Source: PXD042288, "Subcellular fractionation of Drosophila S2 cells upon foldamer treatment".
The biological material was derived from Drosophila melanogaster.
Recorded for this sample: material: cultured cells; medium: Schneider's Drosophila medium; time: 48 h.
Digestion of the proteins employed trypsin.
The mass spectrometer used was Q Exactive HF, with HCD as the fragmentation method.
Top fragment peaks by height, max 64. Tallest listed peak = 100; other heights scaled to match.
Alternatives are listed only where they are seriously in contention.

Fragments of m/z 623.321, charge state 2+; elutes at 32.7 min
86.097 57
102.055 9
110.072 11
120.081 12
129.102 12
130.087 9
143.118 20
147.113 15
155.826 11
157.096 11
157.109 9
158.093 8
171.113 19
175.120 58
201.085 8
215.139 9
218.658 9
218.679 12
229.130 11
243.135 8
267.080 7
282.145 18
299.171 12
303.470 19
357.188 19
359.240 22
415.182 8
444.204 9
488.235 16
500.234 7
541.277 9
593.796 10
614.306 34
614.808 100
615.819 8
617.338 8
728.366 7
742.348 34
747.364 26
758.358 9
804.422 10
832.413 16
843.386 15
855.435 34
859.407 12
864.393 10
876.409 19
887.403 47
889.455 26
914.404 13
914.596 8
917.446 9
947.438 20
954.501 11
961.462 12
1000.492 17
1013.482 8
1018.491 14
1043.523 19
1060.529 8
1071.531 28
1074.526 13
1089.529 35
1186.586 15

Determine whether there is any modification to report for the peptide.
None to report.

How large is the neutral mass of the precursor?
The neutral mass is 1244.627 Da, from (m/z − 1.00728) × 2.

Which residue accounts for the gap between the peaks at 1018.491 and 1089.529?
Peak-to-peak difference 71.038; matches alanine (A), residue mass 71.037.

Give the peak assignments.
m/z 86.097: imm(L/I)
m/z 102.055: imm(E)
m/z 157.109: y1-H2O
m/z 158.093: y1-NH3
m/z 175.120: y1
m/z 201.085: int AE
m/z 215.139: int EL-CO
m/z 229.130: y2-NH3
m/z 243.135: int EL
m/z 357.188: b3
m/z 359.240: y3
m/z 444.204: b7^2
m/z 614.306: precursor-H2O^2
m/z 614.808: precursor-NH3^2
m/z 758.358: b6
m/z 859.407: a7
m/z 887.403: b7
m/z 889.455: y7
m/z 1000.492: b8
m/z 1018.491: y8
m/z 1043.523: a9
m/z 1071.531: b9
m/z 1089.529: y9

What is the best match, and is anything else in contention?
RAEWSQELAR (near certain)